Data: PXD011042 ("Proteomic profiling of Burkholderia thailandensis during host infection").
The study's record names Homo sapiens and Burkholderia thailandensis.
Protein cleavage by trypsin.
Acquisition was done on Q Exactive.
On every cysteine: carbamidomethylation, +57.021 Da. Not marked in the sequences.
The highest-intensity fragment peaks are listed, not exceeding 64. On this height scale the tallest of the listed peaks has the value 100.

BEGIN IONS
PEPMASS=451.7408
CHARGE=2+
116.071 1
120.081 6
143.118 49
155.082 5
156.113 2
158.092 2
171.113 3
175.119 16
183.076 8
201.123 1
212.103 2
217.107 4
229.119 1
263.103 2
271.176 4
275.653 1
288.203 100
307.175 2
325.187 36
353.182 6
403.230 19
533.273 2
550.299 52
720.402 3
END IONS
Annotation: [(175.119, "y1 +R"), (288.203, "y2 +I"), (403.230, "y3 +D"), (550.299, "y4 +F"), (275.653, "y4++"), (720.402, "y6 +GI"), (183.076, "b2 +[-17.0265]-QA"), (353.182, "b4 +GI"), (158.092, "y1-NH3"), (271.176, "y2-NH3"), (533.273, "y4-NH3"), (155.082, "a2"), (212.103, "a3"), (325.187, "a4"), (143.118, "int. GI-CO"), (171.113, "int. GI"), (201.123, "int. DI-CO"), (229.119, "int. DI"), (263.103, "int. FD"), (120.081, "imm. F")]
Peptide: [-17.0265]-QAGIFDIR (high)
PTMs: cyclisation to pyroglutamate on the N-terminus
Chemical formula: C41H63N11O12
Calculated mass: 901.4658 Da
Mass error: +1.4 ppm
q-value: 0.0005
Source protein: Protein-export protein SecB (secB, Q2T1H2)
Order not shown by the fragments: Q1-A2, G3-I4